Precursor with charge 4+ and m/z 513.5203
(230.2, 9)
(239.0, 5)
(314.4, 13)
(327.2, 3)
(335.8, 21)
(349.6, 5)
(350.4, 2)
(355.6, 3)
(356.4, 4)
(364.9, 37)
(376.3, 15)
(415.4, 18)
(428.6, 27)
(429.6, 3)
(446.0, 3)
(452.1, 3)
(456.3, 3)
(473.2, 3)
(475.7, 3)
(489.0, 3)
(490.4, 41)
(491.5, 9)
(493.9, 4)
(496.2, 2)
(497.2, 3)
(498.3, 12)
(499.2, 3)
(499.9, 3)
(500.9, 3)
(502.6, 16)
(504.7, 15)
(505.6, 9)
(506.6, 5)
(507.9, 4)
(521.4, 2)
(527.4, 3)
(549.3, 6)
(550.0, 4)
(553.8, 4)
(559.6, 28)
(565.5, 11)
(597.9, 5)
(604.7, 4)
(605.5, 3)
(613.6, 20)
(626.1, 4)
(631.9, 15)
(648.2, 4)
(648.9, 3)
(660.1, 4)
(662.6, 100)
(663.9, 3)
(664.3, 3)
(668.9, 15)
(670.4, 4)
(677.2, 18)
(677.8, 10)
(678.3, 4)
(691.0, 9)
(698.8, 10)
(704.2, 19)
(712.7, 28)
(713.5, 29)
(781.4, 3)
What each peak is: 376.3 [y1 +K(+229.16)]; 490.4 [y2 +N]; 314.4 [y3++ +H]; 364.9 [y4++ +T]; 613.6 [y8++]; 677.8 [y9++ +Q]; 415.4 [b2 +(+229.16)-AN]; 662.6 [b9++]; 491.5 [y2 13C]
Leading candidate: (+229.16)-ANPWQQFAETHNK(+229.16), carrying a sodium ion in place of a proton (+21.982 Da) at an undetermined site (0.90)
Source protein: Small ribosomal subunit protein bS1 (rpsA, P0AG69)
Organism: Escherichia coli
Measured neutral mass: 2050.052 Da

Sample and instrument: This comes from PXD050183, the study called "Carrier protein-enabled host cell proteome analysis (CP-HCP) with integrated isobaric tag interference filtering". The analysed material came from Escherichia coli. Experimental condition: strain: DH5-alpha; material: cell lysate digest; medium: LB broth. Enzymatic digestion was performed using trypsin. Recorded with CID fragmentation (instrument: Orbitrap Fusion). Fragments were measured at unit resolution, so match them within 0.5 m/z.